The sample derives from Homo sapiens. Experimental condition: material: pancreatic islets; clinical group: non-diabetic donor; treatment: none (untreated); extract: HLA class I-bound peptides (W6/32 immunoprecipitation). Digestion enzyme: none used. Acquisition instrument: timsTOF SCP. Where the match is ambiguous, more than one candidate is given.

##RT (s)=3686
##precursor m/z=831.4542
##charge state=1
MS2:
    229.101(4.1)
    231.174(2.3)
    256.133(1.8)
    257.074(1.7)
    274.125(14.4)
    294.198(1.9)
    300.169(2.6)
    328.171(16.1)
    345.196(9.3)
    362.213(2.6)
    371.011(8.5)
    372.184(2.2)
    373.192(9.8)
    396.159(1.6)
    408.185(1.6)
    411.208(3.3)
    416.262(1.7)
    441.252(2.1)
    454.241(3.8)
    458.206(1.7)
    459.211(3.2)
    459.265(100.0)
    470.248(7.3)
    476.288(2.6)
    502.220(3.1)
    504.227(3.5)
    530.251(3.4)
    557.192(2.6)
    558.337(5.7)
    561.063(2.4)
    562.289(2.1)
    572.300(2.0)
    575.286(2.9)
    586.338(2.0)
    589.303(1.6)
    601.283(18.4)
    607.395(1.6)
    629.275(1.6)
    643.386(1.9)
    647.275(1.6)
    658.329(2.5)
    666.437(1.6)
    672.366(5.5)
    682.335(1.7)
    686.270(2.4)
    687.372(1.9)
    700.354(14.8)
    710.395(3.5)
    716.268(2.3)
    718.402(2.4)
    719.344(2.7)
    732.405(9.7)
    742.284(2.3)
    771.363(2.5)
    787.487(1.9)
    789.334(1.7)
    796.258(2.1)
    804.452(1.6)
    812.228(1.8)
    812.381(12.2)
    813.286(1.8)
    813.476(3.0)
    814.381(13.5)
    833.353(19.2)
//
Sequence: MAAVPMVL
Assignment confidence: 99%
PTMs: none
Error: +9.0 ppm
Cleavages seen: 5 of 7
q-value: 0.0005
Source protein: Interferon alpha-inducible protein 27, mitochondrial (IFI27, P40305)
Protein positions: 44-51
Ions assigned: y2 at 231.174 | y3 at 362.213 | y4 at 459.265 | y5 at 558.337 | b3 at 274.125 | b4 at 373.192 | b5 at 470.248 | b6 at 601.283 | b7 at 700.354 | y4-H2O at 441.252 | b7-H2O at 682.335 | a4 at 345.196 | a7 at 672.366 | int(PM) at 229.101 | int(VPM) at 328.171